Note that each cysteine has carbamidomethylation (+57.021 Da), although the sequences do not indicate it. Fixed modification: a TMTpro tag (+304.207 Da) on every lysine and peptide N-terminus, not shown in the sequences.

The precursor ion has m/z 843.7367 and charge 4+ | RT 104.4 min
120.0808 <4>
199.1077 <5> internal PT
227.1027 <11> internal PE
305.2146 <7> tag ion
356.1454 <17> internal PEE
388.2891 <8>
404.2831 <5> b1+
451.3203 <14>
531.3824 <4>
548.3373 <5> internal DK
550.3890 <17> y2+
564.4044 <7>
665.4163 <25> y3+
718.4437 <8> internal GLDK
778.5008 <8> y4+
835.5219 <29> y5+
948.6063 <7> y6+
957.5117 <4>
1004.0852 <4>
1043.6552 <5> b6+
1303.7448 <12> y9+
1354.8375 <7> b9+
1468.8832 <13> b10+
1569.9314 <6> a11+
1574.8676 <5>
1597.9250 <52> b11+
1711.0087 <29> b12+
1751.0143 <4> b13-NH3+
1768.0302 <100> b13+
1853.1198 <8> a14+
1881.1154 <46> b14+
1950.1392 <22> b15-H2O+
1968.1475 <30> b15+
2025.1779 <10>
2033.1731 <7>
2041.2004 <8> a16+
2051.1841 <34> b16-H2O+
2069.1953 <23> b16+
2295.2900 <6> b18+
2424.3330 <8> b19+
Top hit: VIQELRPTLNELGISTPEELGLDKV
Estimated confidence: firm, 99%
Molecular formula: C138[13C]14H257N33[15N]4O47 | Calculated mass: 3370.9209 Da | Backbone bonds with an ion: 16 of 24 | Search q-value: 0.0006 | Neutral mass: 3370.918 Da | Stretches of unproven order: I2-R6, P7-L9, P17-E18, K24-V25

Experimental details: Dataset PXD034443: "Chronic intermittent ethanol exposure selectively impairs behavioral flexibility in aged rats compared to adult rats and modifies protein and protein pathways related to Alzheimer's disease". Biological source: Rattus norvegicus. The sample: material: hippocampus; time: young adult (8 weeks old at start); tmt mix: ethanol gavage and water gavage rats; fraction: 6. Protein digestion was performed with trypsin. Tandem mass spectra were obtained on Q Exactive HF.